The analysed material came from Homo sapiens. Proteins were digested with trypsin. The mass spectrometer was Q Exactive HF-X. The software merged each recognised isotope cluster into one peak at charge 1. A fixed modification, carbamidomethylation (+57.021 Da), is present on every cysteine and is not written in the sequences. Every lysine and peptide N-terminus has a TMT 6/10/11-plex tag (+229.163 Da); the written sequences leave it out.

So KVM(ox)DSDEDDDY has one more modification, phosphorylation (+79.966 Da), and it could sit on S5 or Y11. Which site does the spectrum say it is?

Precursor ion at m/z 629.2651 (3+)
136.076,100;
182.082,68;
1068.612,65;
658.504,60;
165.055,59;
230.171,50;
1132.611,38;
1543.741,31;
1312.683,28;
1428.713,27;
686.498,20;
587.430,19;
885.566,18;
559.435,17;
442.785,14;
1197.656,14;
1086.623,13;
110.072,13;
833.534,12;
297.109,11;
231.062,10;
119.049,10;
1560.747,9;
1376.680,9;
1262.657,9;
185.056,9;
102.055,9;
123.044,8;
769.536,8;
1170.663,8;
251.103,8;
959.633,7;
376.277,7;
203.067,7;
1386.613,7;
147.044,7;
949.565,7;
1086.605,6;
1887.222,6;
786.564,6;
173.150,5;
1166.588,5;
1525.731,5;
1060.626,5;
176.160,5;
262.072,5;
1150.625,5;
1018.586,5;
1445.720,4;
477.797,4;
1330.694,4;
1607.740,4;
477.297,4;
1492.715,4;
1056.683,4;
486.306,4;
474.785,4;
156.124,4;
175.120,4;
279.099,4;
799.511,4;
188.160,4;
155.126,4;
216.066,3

Looking at y1 at 182.082 and y2 at 297.109, the match is with S5, not with Y11. With the modification at S5, the peptide reads KVM(ox)DS(ph)DEDDDY.

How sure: 99%
Matched peaks: imm. E = 102.055, imm. Y = 136.076, y1 = 182.082, whole tag = 230.171, y2-H2O = 279.099, y2 = 297.109, b4²⁺ = 474.785, a1 = 559.435, b1 = 587.430, a2 = 658.504, b2 = 686.498, b3-CH4SO = 769.536, b3 = 833.534, b6-H3PO4 = 1132.611, b6-CH4SO = 1166.588, b8-H3PO4 = 1376.680